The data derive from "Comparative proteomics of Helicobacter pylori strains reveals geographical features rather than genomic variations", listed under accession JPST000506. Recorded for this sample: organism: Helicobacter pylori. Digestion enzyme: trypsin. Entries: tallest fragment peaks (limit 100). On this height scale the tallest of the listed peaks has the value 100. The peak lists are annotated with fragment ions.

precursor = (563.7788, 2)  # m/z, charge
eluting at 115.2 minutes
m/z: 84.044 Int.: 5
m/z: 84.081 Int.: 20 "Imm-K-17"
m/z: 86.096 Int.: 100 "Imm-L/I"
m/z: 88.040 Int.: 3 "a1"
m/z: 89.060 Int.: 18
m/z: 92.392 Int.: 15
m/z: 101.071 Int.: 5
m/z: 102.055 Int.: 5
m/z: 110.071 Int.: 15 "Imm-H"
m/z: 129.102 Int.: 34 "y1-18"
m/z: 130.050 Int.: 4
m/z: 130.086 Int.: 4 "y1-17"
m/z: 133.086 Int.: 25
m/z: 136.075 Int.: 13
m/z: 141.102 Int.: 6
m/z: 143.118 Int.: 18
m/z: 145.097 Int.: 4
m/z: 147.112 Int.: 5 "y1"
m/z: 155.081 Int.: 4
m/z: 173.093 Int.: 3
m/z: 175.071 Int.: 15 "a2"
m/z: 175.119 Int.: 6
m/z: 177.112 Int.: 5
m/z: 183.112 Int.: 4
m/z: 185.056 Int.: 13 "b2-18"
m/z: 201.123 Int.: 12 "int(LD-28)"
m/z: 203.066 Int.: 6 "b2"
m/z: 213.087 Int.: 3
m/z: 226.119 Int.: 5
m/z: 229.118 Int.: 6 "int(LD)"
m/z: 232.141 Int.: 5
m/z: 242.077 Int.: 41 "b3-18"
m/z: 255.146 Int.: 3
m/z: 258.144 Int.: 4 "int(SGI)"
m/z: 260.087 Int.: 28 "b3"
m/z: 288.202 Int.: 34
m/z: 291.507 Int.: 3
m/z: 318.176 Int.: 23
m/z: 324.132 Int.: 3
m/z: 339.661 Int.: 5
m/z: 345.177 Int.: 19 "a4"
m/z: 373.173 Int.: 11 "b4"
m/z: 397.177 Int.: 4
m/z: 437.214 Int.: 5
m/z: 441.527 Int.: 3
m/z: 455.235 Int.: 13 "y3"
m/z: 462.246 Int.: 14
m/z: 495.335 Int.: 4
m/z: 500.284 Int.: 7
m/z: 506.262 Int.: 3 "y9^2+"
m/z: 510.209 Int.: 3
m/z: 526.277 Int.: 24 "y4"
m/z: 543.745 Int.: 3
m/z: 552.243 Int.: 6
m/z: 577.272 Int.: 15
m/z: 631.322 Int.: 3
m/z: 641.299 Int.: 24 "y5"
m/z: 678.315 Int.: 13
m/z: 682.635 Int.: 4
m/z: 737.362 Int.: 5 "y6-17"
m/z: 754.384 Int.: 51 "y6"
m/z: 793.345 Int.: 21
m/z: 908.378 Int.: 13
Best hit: DSGILDAH[Carbamidomethyl]NK
Estimated probability: 50%